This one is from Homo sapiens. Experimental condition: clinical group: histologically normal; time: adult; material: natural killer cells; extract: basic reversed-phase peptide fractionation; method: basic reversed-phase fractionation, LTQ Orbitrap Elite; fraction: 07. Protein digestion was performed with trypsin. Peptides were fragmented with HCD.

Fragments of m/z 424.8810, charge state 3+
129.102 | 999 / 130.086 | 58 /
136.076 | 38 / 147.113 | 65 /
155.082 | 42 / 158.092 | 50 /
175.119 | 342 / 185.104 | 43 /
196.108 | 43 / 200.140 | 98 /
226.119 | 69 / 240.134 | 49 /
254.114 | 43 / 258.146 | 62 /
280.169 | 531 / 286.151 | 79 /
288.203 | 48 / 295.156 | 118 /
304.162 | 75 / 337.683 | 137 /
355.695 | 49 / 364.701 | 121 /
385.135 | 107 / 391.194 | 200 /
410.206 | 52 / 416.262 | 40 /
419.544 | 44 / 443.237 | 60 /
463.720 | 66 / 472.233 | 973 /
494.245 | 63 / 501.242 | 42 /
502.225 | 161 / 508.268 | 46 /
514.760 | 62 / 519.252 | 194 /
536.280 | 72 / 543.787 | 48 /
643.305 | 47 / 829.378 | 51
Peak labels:
  175.119 y1
  304.162 y2
  280.169 y4++
  337.683 y5++
  472.233 y8++
  536.280 y9++
  158.092 y1-NH3
  286.151 y2-H2O
  443.237 y3-NH3
  829.378 y7-NH3
  463.720 y8-NH3++
  410.206 b4-NH3
  155.082 int PG
  200.140 int AK
  385.135 int PGDD
Candidate sequences:
- (+43.01)-SAKPGDDVRER (99%)
Modifications: carbamylation on the N-terminus
Chemical formula: C50H85N19O20
Mass error: -0.5 ppm
Intensity explained: 50%
Backbone bonds with an ion: 6 of 10
Protein: Succinyl-CoA:3-ketoacid coenzyme A transferase 1, mitochondrial (OXCT1, P55809)
Species: Homo sapiens
Observed mass: 1271.621 Da
Residues the ladder does not order: S1-A2, P4-D6, V8-R9